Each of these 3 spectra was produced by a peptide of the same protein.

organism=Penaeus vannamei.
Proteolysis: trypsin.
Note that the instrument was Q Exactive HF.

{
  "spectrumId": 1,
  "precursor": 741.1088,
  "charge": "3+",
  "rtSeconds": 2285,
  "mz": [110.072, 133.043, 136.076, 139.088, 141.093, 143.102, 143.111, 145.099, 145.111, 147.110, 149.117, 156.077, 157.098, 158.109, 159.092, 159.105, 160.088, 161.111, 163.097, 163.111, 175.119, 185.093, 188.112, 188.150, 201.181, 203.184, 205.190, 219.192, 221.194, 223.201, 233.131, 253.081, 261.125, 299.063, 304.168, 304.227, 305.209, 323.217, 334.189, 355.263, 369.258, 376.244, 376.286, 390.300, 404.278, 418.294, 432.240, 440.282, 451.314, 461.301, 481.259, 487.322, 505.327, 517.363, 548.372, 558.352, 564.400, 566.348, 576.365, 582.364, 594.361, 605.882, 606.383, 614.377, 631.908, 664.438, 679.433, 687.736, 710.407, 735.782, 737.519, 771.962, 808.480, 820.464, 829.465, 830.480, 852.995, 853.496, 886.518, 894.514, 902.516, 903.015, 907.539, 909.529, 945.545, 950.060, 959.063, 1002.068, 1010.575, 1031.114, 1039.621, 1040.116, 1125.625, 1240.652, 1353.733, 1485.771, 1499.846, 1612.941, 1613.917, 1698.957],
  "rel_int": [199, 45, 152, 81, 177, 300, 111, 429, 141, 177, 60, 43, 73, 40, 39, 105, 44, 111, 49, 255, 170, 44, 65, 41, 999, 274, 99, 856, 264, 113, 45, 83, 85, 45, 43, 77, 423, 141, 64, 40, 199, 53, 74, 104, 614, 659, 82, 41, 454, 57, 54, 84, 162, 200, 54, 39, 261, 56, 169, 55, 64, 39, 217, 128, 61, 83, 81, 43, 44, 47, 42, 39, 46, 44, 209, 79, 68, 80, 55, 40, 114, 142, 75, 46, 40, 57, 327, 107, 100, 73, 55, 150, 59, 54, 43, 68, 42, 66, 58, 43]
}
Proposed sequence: [iTRAQ8plex]-IVFK[iTRAQ8plex]DTTEDIK[iTRAQ8plex] (99%)
Ion assignments: y1 at 451.314; y2 at 564.400; y3 at 679.433; y4 at 808.480; y5 at 909.529; y6 at 1010.575; y9(2+) at 852.995; y10(2+) at 902.516; b1 at 418.294; b2 at 517.363; b3 at 664.438; b5(2+) at 606.383; b8(2+) at 771.962; b9(2+) at 829.465; b9-18(2+) at 820.464; a1 at 390.300; y9(2+) 13C at 853.496; y10(2+) 13C at 903.015

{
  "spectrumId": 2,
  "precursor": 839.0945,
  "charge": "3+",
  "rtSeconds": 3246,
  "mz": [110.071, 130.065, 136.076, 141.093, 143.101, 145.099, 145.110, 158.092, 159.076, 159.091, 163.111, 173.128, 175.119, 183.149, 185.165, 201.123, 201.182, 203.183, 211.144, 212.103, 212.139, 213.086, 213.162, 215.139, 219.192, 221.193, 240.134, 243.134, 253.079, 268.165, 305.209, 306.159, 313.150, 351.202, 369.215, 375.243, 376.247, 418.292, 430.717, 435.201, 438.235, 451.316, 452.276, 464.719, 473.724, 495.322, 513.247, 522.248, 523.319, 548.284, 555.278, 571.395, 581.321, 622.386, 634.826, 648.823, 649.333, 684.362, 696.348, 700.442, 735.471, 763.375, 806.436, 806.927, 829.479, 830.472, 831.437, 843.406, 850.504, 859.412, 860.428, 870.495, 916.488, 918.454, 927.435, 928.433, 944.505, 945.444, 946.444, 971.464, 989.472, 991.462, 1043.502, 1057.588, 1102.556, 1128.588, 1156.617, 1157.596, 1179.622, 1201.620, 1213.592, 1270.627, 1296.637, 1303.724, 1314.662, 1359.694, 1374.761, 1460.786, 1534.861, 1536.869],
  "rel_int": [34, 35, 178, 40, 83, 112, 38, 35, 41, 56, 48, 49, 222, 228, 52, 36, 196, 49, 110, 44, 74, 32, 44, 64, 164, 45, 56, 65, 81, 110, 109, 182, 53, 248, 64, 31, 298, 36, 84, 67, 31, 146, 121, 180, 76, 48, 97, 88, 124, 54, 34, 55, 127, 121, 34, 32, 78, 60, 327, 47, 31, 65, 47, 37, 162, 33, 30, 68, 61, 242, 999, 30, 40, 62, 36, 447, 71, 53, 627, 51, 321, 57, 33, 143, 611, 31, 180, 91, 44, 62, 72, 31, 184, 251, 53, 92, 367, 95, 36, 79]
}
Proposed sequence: [iTRAQ8plex]-FEDYSPIGTVIEPNTLEMR (99%)
Ion assignments: y1 at 175.119; y2 at 306.159; y3 at 435.201; y4 at 548.284; y5 at 649.333; y6 at 763.375; y7 at 860.428; y7(2+) at 430.717; y8 at 989.472; y9 at 1102.556; y10 at 1201.620; y12 at 1359.694; b1 at 452.276; b2 at 581.321; b3 at 696.348; b4 at 859.412; b5 at 946.444; b6 at 1043.502; b8 at 1213.592; b9 at 1314.662; y1-17 at 158.092; y7-17 at 843.406; y8-18 at 971.464; b5-18 at 928.433; b9-18 at 1296.637; a5 at 918.454; internal-GT at 159.076; internal-TV-28 at 173.128; internal-PI-28 at 183.149; internal-VI-28 at 185.165; internal-TV at 201.123; internal-PI at 211.144; internal-PN at 212.103; internal-VI at 213.162; internal-TL at 215.139; internal-IE at 243.134; internal-PIG at 268.165; internal-PNT at 313.150; internal-PIGT at 369.215; internal-PNTLE at 555.278; imm. Y at 136.076; intact tag at 305.209

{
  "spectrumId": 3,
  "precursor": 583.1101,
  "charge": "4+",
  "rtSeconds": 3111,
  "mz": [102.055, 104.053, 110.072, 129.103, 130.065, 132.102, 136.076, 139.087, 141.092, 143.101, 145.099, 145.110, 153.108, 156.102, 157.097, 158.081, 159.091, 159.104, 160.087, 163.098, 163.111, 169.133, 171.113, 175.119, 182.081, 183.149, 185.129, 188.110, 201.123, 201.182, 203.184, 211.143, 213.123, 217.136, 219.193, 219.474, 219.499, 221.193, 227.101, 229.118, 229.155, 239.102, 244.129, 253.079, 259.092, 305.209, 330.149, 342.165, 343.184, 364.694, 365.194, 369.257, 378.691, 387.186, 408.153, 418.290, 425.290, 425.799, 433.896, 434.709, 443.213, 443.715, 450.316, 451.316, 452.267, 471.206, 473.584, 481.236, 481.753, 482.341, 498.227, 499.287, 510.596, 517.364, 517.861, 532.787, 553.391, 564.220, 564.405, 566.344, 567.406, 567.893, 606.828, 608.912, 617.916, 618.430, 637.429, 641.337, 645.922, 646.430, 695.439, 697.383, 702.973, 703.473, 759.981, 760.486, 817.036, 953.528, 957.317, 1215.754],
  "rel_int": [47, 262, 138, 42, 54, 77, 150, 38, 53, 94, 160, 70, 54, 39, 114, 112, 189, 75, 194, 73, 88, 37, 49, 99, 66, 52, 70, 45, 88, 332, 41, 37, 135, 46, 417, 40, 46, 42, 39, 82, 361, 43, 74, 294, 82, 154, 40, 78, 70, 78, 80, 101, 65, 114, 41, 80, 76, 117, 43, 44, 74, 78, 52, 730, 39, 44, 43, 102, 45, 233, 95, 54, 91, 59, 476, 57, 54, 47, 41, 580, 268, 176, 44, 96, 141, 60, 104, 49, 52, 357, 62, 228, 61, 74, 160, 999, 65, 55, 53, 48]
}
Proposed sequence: [iTRAQ8plex]-K[iTRAQ8plex]LLAVTGLDLMDK[iTRAQ8plex] (99%)
Ion assignments: y1 at 451.316; y2 at 566.344; y3 at 697.383; b1(2+) at 369.257; b2(2+) at 425.799; b3(2+) at 482.341; b4(2+) at 517.861; b5(2+) at 567.406; b6(2+) at 617.916; b7(2+) at 646.430; b8(2+) at 702.973; b9(2+) at 760.486; b10(2+) at 817.036; b6-18(2+) at 608.912; b7-18(2+) at 637.429; internal-TGLD at 387.186; imm. M at 104.053; intact tag at 305.209; b8(2+) 13C at 703.473

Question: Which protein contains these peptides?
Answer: Fibronectin type-III domain-containing protein (C7M84_009145, A0A3R7PHX2).